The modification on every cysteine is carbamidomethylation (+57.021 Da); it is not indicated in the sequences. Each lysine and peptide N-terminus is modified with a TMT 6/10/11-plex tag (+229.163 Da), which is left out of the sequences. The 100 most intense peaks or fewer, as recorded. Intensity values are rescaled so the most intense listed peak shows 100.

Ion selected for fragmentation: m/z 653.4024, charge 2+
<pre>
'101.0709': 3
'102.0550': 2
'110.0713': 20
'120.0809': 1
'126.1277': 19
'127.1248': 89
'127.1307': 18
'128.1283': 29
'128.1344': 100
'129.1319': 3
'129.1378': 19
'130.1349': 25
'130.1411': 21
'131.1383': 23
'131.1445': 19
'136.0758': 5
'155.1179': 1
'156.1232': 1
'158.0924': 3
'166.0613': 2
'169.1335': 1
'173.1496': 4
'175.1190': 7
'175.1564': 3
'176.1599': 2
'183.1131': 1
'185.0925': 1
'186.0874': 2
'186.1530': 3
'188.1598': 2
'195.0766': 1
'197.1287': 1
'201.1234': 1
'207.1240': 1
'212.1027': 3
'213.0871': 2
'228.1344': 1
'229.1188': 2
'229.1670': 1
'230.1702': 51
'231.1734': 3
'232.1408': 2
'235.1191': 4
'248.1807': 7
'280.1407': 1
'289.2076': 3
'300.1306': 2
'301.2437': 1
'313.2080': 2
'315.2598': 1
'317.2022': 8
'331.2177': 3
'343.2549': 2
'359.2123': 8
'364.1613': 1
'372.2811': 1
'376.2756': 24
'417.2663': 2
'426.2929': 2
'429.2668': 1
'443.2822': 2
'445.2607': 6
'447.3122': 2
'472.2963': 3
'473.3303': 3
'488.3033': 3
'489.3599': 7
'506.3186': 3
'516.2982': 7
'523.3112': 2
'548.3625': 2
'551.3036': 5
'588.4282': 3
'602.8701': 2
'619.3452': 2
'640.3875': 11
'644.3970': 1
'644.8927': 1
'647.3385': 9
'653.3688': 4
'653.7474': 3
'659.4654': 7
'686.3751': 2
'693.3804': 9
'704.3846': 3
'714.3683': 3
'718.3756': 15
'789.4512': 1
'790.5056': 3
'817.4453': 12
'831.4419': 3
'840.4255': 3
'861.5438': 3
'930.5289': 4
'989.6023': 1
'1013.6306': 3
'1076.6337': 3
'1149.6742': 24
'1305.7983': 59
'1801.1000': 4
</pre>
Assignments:
376.2756  y1
489.3599  y2
588.4282  y3
659.4654  y4
790.5056  y5
861.5438  y6
989.6023  y7
317.2022  b1
445.2607  b2
516.2982  b3
647.3385  b4
718.3756  b5
817.4453  b6
930.5289  b7
289.2076  a1
417.2663  a2
488.3033  a3
619.3452  a4
789.4512  a6
644.3970  precursor-H2O^2+
644.8927  precursor-NH3^2+
1305.7983  precursor
101.0709  imm Q
230.1702  cleaved tag
126.1277  tag reporter
127.1248  tag reporter
127.1307  tag reporter
128.1283  tag reporter
128.1344  tag reporter
129.1319  tag reporter
129.1378  tag reporter
130.1349  tag reporter
130.1411  tag reporter
131.1383  tag reporter
131.1445  tag reporter
231.1734  cleaved tag 13C
Peptide call: SQAMAVIK
How sure: very high, 99%
Modifications: only the fixed ones
Theoretical neutral mass: 1304.7892 Da
Precursor error: +0.8 ppm
Explained intensity: 74%
Protein: Eukaryotic translation initiation factor 2 subunit 1 (EIF2S1, P05198)
Specificity: one end was not made by the enzyme
Order not fixed by the main ion series: none

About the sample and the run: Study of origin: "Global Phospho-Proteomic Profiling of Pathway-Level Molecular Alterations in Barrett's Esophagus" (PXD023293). Sampled organism(s): Homo sapiens. Sample conditions: material: esophageal biopsy; multiplexed: Barrett's esophagus, paired adjacent normal and non-Barrett's control biopsies. enzyme=trypsin. Instrument used: Q Exactive HF-X. Charge deconvolution was applied to those fragments whose charge was readable.